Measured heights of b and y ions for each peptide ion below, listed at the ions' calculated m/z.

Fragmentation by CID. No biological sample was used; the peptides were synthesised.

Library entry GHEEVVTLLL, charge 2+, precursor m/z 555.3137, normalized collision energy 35
1052.60 = 1 y9,
978.53 = 4 b9,
915.54 = 1 y8,
865.44 = 22 b8,
786.50 = 1 y7,
752.36 = 3 b7,
657.45 = 1 y6,
651.31 = 6 b6,
526.80 = 2 y9^2,
489.77 = 100 b9^2,
459.32 = 5 y4,
453.17 = 1 b4,
433.22 = 22 b8^2,
376.68 = 1 b7^2,
358.27 = 1 y3,
326.16 = 1 b6^2,
324.13 = 1 b3,
245.19 = 6 y2,
195.09 = 1 b2

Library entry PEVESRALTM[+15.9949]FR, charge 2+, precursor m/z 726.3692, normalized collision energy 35
1277.62 = 8 b11,
1225.64 = 1 y10,
1130.55 = 3 b10,
1126.57 = 1 y9,
997.52 = 3 y8,
983.52 = 5 b9,
910.49 = 3 y7,
882.47 = 9 b8,
769.38 = 3 b7,
754.39 = 10 y6,
698.35 = 27 b6,
683.35 = 23 y5,
677.84 = 9 y11^2,
639.31 = 2 b11^2,
613.32 = 100 y10^2,
570.27 = 8 y4,
565.78 = 4 b10^2,
563.79 = 3 y9^2,
542.25 = 2 b5,
499.27 = 49 y8^2,
492.26 = 4 b9^2,
469.22 = 4 y3,
455.21 = 7 b4,
385.20 = 1 b7^2,
326.17 = 3 b3,
322.19 = 4 y2,
227.10 = 5 b2

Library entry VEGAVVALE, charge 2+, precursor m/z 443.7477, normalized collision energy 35
787.42 = 1 y8,
739.43 = 71 b8,
658.38 = 3 y7,
626.35 = 30 b7,
601.36 = 2 y6,
555.31 = 100 b6,
530.32 = 4 y5,
456.25 = 40 b5,
431.25 = 62 y4,
357.18 = 7 b4,
332.18 = 65 y3,
286.14 = 2 b3,
261.14 = 30 y2,
229.12 = 7 b2,
148.06 = 30 y1

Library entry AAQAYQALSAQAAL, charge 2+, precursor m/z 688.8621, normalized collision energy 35
1245.62 = 5 b13,
1174.59 = 14 b12,
1106.58 = 4 y11,
1103.55 = 12 b11,
1035.55 = 7 y10,
975.49 = 12 b10,
904.45 = 21 b9,
872.48 = 20 y9,
817.42 = 100 b8,
744.43 = 25 y8,
704.34 = 13 b7,
673.39 = 23 y7,
633.30 = 34 b6,
560.30 = 74 y6,
505.24 = 20 b5,
473.27 = 11 y5,
402.23 = 9 y4,
342.18 = 10 b4,
274.18 = 2 y3,
271.14 = 5 b3,
203.14 = 1 y2

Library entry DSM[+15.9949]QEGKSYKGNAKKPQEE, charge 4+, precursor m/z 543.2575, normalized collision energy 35
1412.61 = 1 b13,
1378.70 = 1 y12,
1341.57 = 1 b12,
1170.51 = 1 b10,
1128.60 = 1 y10,
1042.41 = 1 b9,
1000.51 = 1 y9,
984.48 = 1 y17^2,
947.46 = 1 b17^2,
943.48 = 1 y8,
910.96 = 1 y16^2,
883.43 = 1 b16^2,
879.35 = 1 b8,
846.93 = 2 y15^2,
829.44 = 2 y7,
792.32 = 1 b7,
782.41 = 2 y14^2,
758.40 = 2 y6,
753.90 = 1 y13^2,
689.85 = 30 y12^2,
685.67 = 12 y18^3,
674.99 = 30 b18^3,
671.29 = 4 b12^2,
656.65 = 100 y17^3,
646.34 = 8 y11^2,
631.98 = 9 b17^3,
630.31 = 12 y5,
607.64 = 24 y16^3,
589.29 = 4 b16^3,
585.76 = 1 b10^2,
564.96 = 19 y15^3,
521.94 = 23 y14^3,
502.21 = 15 y4,
500.76 = 13 y9^2,
478.16 = 5 b4,
472.25 = 3 y8^2,
471.54 = 1 b13^3,
460.24 = 10 y12^3,
440.18 = 1 b8^2,
431.23 = 3 y11^3,
415.22 = 3 y7^2,
405.16 = 1 y3,
390.84 = 1 b10^3,
379.71 = 2 y6^2,
376.87 = 1 y10^3,
350.10 = 2 b3,
334.17 = 1 y9^3,
315.17 = 1 y8^3,
277.15 = 1 y7^3,
277.10 = 1 y2,
203.07 = 5 b2

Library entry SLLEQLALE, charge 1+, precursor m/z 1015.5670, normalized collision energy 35
868.51 = 100 b8,
815.45 = 3 y7,
755.43 = 48 b7,
702.37 = 3 y6,
684.39 = 20 b6,
573.32 = 5 y5,
571.31 = 3 b5,
443.25 = 4 b4

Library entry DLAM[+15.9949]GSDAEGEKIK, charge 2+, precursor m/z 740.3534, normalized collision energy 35
1364.67 = 1 y13,
1333.59 = 16 b13,
1251.59 = 9 y12,
1220.51 = 4 b12,
1180.55 = 18 y11,
1092.42 = 9 b11,
1033.52 = 89 y10,
976.49 = 21 y9,
963.37 = 1 b10,
906.35 = 9 b9,
889.46 = 28 y8,
777.31 = 4 b8,
774.44 = 62 y7,
706.27 = 13 b7,
703.40 = 16 y6,
682.84 = 78 y13^2,
667.30 = 2 b13^2,
626.30 = 100 y12^2,
591.24 = 62 b6,
590.78 = 62 y11^2,
574.36 = 37 y5,
517.33 = 8 y4,
517.26 = 8 y10^2,
504.21 = 3 b5,
488.75 = 1 y9^2,
447.19 = 8 b4,
445.23 = 1 y8^2,
388.29 = 12 y3,
387.72 = 1 y7^2,
300.16 = 14 b3,
260.20 = 5 y2,
229.12 = 9 b2

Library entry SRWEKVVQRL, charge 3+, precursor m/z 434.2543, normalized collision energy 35
1057.62 = 1 y8,
1013.55 = 1 b8,
885.49 = 1 b7,
871.54 = 1 y7,
786.43 = 2 b6,
742.49 = 1 y6,
687.36 = 36 b5,
614.40 = 34 y5,
607.36 = 1 y9^2,
585.33 = 2 b9^2,
559.26 = 34 b4,
529.31 = 6 y8^2,
515.33 = 100 y4,
507.28 = 1 b8^2,
430.22 = 1 b3,
416.26 = 53 y3,
393.72 = 52 b6^2,
371.75 = 8 y6^2,
344.18 = 3 b5^2,
307.70 = 8 y5^2,
288.20 = 4 y2,
280.13 = 1 b4^2,
258.17 = 4 y4^2,
244.14 = 7 b2,
132.10 = 1 y1

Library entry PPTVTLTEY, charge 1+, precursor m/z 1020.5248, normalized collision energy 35
923.47 = 9 y8,
839.45 = 100 b8,
826.42 = 1 y7,
725.37 = 2 y6,
710.41 = 30 b7,
626.30 = 3 y5,
609.36 = 46 b6,
525.26 = 1 y4,
496.28 = 29 b5,
412.17 = 2 y3,
395.23 = 35 b4,
311.12 = 1 y2,
296.16 = 6 b3

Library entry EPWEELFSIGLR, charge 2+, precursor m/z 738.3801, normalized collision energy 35
1346.71 = 1 y11,
1301.64 = 5 b11,
1249.66 = 4 y10,
1188.56 = 4 b10,
1131.54 = 2 b9,
1063.58 = 12 y9,
1018.45 = 2 b8,
934.54 = 36 y8,
931.42 = 6 b7,
805.49 = 55 y7,
784.35 = 8 b6,
692.41 = 100 y6,
673.86 = 4 y11^2,
671.27 = 3 b5,
625.33 = 42 y10^2,
545.34 = 94 y5,
542.22 = 3 b4,
532.29 = 1 y9^2,
458.31 = 27 y4,
413.18 = 2 b3,
403.25 = 1 y7^2,
345.22 = 67 y3,
288.20 = 8 y2,
227.10 = 1 b2

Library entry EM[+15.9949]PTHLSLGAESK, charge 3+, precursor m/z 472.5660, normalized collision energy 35
925.44 = 1 b8,
812.36 = 1 b7,
804.45 = 1 y8,
725.33 = 1 b6,
691.36 = 5 y7,
643.82 = 1 y12^2,
635.29 = 1 b12^2,
612.24 = 1 b5,
604.33 = 8 y6,
591.78 = 5 b11^2,
570.31 = 100 y11^2,
527.26 = 1 b10^2,
521.78 = 2 y10^2,
491.25 = 18 y5,
471.26 = 1 y9^2,
463.23 = 19 b8^2,
434.22 = 5 y4,
406.68 = 1 b7^2,
402.73 = 1 y8^2,
363.19 = 2 y3,
363.17 = 2 b6^2,
346.18 = 1 y7^2,
306.63 = 1 b5^2,
302.67 = 4 y6^2,
277.09 = 3 b2,
246.13 = 2 y5^2,
234.14 = 3 y2,
182.10 = 1 y3^2,
147.11 = 1 y1

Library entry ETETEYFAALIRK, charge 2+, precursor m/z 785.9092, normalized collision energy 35
1441.77 = 2 y12,
1424.71 = 17 b12,
1340.72 = 9 y11,
1268.60 = 3 b11,
1211.68 = 19 y10,
1155.52 = 5 b10,
1110.63 = 40 y9,
1042.44 = 10 b9,
981.59 = 91 y8,
971.40 = 5 b8,
900.36 = 4 b7,
818.52 = 85 y7,
753.29 = 21 b6,
721.39 = 52 y12^2,
712.86 = 13 b12^2,
671.46 = 100 y6,
670.86 = 24 y11^2,
606.34 = 54 y10^2,
600.42 = 51 y5,
590.23 = 7 b5,
529.38 = 46 y4,
491.30 = 9 y8^2,
461.19 = 5 b4,
416.30 = 25 y3,
409.77 = 2 y7^2,
360.14 = 6 b3,
303.21 = 14 y2,
231.10 = 3 b2

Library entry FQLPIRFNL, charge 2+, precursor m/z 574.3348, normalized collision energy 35
1016.57 = 1 b8,
1000.59 = 1 y8,
902.52 = 4 b7,
872.54 = 55 y7,
759.45 = 100 y6,
755.46 = 6 b6,
662.40 = 2 y5,
599.36 = 3 b5,
549.31 = 6 y4,
508.79 = 16 b8^2,
486.27 = 1 b4,
436.77 = 7 y7^2,
393.21 = 3 y3,
389.22 = 45 b3,
380.23 = 1 y6^2,
378.23 = 1 b6^2,
276.13 = 67 b2,
246.14 = 1 y2